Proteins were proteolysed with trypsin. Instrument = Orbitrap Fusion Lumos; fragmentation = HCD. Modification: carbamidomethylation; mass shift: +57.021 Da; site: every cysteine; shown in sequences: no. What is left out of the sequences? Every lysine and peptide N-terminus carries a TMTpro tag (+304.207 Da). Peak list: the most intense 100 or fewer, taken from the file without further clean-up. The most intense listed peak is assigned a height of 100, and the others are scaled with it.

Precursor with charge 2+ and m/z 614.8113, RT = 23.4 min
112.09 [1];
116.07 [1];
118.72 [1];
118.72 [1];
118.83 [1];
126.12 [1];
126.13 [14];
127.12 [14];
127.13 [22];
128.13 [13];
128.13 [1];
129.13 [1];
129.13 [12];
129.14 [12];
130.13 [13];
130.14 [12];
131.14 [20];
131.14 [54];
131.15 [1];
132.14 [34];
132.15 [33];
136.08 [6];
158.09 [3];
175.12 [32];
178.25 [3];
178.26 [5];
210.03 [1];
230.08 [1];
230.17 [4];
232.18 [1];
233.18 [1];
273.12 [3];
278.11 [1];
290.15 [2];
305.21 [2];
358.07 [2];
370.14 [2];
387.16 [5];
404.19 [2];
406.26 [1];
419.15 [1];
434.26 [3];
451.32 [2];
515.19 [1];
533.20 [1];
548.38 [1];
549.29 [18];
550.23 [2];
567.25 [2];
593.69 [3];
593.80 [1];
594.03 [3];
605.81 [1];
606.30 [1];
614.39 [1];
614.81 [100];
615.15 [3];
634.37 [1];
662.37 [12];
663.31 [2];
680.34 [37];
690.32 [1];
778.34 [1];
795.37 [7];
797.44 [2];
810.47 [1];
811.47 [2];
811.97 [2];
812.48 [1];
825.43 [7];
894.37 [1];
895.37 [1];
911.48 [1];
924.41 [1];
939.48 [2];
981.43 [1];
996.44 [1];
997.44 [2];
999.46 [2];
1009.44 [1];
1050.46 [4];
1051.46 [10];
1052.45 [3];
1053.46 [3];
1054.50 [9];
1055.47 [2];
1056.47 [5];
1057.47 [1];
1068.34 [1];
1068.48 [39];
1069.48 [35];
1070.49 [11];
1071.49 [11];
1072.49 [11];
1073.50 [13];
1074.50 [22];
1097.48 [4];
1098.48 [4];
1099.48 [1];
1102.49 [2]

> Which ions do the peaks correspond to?
175.12 (y1 +R), 290.15 (y2 +D), 404.19 (y3 +N), 567.25 (y4 +Y), 680.34 (y5 +L), 795.37 (y6 +D), 434.26 (b1 +E), 549.29 (b2 +D), 662.37 (b3 +L), 825.43 (b4 +Y), 939.48 (b5 +N), 1054.50 (b6 +D), 158.09 (y1-NH3), 273.12 (y2-NH3), 387.16 (y3-NH3), 550.23 (y4-NH3), 663.31 (y5-NH3), 778.34 (y6-NH3), 406.26 (a1), 634.37 (a3), 797.44 (a4), 911.48 (a5), 605.81 (precursor-H2O++), 606.30 (precursor-NH3++), 614.81 (precursor++), 230.08 (int. ND), 278.11 (int. YN), 112.09 (immonium R-NH3), 136.08 (immonium Y), 305.21 (whole tag), 126.12 (reporter ion), 126.13 (reporter ion), 127.12 (reporter ion), 127.13 (reporter ion), 128.13 (reporter ion), 128.13 (reporter ion), 129.13 (reporter ion), 129.13 (reporter ion), 129.14 (reporter ion), 130.13 (reporter ion), 130.14 (reporter ion), 131.14 (reporter ion), 131.14 (reporter ion), 131.15 (reporter ion), 132.14 (reporter ion), 132.15 (reporter ion)

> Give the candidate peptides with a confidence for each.
EDLYNDR
Match confidence: 99%
Competing matches: n/a

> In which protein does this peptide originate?
Cytochrome b-c1 complex subunit 7 (Uqcrb, Q9D855), residues 53 to 59.

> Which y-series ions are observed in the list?
y1, y2, y3, y4, y5 and y6.

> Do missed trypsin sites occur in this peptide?
None present.

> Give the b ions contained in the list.
b1, b2, b3, b4, b5 and b6.